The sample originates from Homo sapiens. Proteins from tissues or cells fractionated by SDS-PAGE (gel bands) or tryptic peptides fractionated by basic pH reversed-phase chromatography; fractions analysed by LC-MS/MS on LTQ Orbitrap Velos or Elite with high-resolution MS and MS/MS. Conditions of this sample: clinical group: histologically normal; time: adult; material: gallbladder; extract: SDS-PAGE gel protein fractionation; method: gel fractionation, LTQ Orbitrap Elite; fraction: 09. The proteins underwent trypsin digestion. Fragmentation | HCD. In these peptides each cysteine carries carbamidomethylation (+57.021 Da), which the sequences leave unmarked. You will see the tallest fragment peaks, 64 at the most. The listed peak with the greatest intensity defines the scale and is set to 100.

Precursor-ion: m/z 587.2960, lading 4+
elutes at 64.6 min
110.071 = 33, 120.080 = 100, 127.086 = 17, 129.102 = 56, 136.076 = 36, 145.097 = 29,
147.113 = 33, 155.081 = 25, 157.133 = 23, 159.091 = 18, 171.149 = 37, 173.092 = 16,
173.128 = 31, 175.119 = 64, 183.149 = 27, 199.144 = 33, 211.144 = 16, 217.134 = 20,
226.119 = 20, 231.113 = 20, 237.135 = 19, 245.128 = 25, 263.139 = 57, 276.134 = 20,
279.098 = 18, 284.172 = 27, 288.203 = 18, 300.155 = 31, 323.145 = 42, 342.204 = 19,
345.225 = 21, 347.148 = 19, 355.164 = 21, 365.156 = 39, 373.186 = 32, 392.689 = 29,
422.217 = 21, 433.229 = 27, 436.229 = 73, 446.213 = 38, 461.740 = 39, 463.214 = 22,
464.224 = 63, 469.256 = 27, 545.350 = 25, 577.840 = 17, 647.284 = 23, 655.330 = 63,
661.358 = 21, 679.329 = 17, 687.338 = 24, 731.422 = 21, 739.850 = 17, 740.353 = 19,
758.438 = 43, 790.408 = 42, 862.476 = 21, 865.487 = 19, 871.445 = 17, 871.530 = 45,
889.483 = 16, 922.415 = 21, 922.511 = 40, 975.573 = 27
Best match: [Acetyl]-GQHVPGSPFQFTVGPLGEGGAHK (0.90)
Mods: acetylation on the N-terminus; Formula: C106H156N30O31; Calculated monoisotopic mass: 2345.1553 Da; Precursor error: -0.2 ppm; Matched intensity: 37%
Peak annotations:
mz,ion
120.080,imm(F)
436.229,a4
464.224,b4
129.102,y1-H2O
323.145,int. GGAH
461.740,y10++
365.156,b3
446.213,b4-H2O
147.113,y1
110.071,imm(H)
373.186,int. PFQ
300.155,int. LGE
392.689,b8-H2O++
284.172,y2
469.256,y5
433.229,y9++
347.148,b3-H2O